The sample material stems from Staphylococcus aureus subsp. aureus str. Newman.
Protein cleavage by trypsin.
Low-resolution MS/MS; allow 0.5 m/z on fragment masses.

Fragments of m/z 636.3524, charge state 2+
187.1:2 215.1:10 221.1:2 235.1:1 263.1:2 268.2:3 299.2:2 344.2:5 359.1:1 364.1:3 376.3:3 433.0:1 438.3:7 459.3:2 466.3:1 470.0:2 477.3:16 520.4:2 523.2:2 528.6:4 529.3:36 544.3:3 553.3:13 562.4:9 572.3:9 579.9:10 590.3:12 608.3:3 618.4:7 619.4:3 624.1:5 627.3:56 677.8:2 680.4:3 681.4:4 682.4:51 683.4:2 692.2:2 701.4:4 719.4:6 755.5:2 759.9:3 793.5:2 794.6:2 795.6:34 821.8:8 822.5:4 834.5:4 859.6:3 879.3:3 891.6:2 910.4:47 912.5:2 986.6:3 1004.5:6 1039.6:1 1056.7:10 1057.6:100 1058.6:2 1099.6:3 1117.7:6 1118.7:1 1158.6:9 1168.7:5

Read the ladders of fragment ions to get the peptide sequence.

The 2+ precursor at m/z 636.3524 corresponds to a neutral mass of 1270.690 Da.

The y ions, taken from the C-terminus, build up from water plus a proton (19.018):
y ion 268.2: +249.2 = residues left unassigned
y ion 438.3: +170.1 = maybe A + V, or G + L/I; order not shown
y ion 553.3: +115.0 = D
y ion 682.4: +129.1 = E
y ion 795.6: +113.2 = L/I
y ion 910.4: +114.8 = D
y ion 1057.6: +147.2 = F
y ion 1158.6: +101.0 = T
What remains between the final y ion and the whole peptide (MH+)? 113.1 = L/I

Take a proton (1.007) as the start and read the b series from the N-terminus:
b2 215.1: +214.1 = maybe D + V, or L/I + T; order not shown
b4 477.3: +262.2 = maybe D + F, or D + M(+15.99), or M + M, or V + Y; order not shown
b5 590.3: +113.0 = L/I
b6 719.4: +129.1 = E
b7 834.5: +115.1 = D
b9 1004.5: +170.0 = maybe A + V, or G + L/I; order not shown
b10 1117.7: +113.2 = L/I
Gap between the last b ion and the whole peptide (MH+, less water): 136.0 = residues left unassigned

These steps get as far as LTFDLED<170.0>L<136.0>, leaving the gaps open. Any L could be I.

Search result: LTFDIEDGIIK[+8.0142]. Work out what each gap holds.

GI accounts for the 170.0 gap (calc. 170.106).
K[+8.0142] accounts for the 136.0 gap (calc. 136.109).
Whole peptide: calculated 1270.690 Da, measured 1270.690.

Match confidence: 99%
Explained peaks: {"a(2)": 187.1, "b(2)": 215.1, "y(2)": 268.2, "b(3)-H2O": 344.2, "y(4)": 438.3, "b(4)-H2O": 459.3, "b(4)": 477.3, "y(9)(2+)": 529.3, "y(5)": 553.3, "a(5)": 562.4, "b(5)-H2O": 572.3, "y(10)(2+)": 579.9, "b(5)": 590.3, "p-H2O(2+)": 627.3, "y(6)": 682.4, "y(6) 13C": 683.4, "b(6)-H2O": 701.4, "b(6)": 719.4, "y(7)": 795.6, "b(7)": 834.5, "y(8)": 910.4, "b(9)-H2O": 986.6, "b(9)": 1004.5, "y(9)": 1057.6, "y(9) 13C": 1058.6, "b(10)-H2O": 1099.6, "b(10)": 1117.7, "b(10) 13C": 1118.7, "y(10)": 1158.6}